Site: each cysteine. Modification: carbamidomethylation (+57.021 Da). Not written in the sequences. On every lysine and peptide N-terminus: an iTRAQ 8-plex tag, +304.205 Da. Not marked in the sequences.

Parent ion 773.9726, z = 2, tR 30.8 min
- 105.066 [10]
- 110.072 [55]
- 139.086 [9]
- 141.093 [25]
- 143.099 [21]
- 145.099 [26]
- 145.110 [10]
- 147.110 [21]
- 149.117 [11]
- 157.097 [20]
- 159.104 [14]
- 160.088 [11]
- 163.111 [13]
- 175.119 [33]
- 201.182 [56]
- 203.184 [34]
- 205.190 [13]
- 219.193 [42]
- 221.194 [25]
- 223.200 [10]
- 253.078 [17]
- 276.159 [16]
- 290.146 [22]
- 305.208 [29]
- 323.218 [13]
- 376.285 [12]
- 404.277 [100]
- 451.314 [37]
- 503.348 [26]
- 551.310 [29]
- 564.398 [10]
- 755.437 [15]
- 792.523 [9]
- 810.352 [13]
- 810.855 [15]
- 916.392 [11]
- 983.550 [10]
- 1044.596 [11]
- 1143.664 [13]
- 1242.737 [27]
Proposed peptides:
1. VVHDVELK 99%
Modifications: only the fixed ones
Elemental formula: C56[13C]14H119N17[15N]2O19
Calculated mass: 1545.9340 Da
Precursor mass error: -2.2 ppm
Share of listed intensity explained: 33%
Bond coverage: 5 of 7
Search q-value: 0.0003
Residues the ladder does not order: H3-D4, V5-E6
Annotated peaks: 110.07 imm H, 376.29 a1, 404.28 b1, 451.31 y1, 503.35 b2, 564.40 y2, 755.44 b4, 792.52 y4, 983.55 b6, 1044.60 y6, 1143.66 y7

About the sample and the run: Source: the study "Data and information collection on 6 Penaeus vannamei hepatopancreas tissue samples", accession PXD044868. Sample source (organism): Penaeus vannamei. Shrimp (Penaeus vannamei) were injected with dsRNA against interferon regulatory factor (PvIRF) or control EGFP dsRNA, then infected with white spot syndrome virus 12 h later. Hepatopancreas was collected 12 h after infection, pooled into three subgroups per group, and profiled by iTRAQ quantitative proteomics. Sample conditions: material: hepatopancreas; treatment: white spot syndrome virus infection; time: 12 h post infection. Proteins were cut into peptides with trypsin. Mass spectrometer used: Q Exactive HF.